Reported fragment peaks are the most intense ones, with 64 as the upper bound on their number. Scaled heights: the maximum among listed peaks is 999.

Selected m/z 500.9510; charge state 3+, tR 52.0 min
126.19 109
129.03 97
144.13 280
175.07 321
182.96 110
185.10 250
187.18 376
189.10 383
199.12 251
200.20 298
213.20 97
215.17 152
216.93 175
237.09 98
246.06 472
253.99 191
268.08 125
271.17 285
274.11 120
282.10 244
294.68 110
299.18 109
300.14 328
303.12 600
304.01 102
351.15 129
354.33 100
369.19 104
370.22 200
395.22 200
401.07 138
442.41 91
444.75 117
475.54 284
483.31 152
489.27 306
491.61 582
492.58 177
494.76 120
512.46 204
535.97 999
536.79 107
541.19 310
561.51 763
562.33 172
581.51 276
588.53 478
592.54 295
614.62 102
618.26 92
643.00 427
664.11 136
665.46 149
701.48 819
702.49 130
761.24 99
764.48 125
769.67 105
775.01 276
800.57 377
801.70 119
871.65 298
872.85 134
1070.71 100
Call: DTTLAQAVIVADKR (very high, 99%)
PTMs: none
Elemental formula: C64H113N19O22
Cleavages seen: 9 of 13
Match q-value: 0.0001
Protein match: Phosphate-specific transport system accessory protein PhoU (phoU, A0A1S1P8I1)
Position in protein: 42-55
Neutral mass: 1499.831 Da
Order not fixed by the main ion series: D1-T2, A5-Q6, A7-V8, A11-D12
Ions assigned: 175.07 y1, 189.10 a2, 199.12 b2-H2O, 300.14 b3-H2O, 303.12 y2, 351.15 b7++ or y6++, 401.07 y7++ or b8++, 489.27 y4, 535.97 y10++, 588.53 y5, 592.54 y11++, 643.00 y12++, 664.11 b13++, 701.48 y6, 702.49 y6 13C, 800.57 y7 or b8, 871.65 y8, 872.85 y8 13C, 1070.71 y10

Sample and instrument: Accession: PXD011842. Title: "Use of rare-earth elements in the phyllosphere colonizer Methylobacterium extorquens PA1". This sample is of Methylorubrum extorquens PA1 origin. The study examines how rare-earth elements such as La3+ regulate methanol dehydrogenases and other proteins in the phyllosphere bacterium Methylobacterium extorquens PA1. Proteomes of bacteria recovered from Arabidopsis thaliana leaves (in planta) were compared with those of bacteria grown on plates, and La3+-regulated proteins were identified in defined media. Recorded for this sample: strain: PA1; material: bacterial cells; setting: in planta (Arabidopsis thaliana phyllosphere). Digestion: trypsin. For these measurements the instrument was Orbitrap Fusion and fragmentation was done by HCD. MS2 resolution: low (0.5 m/z tolerance).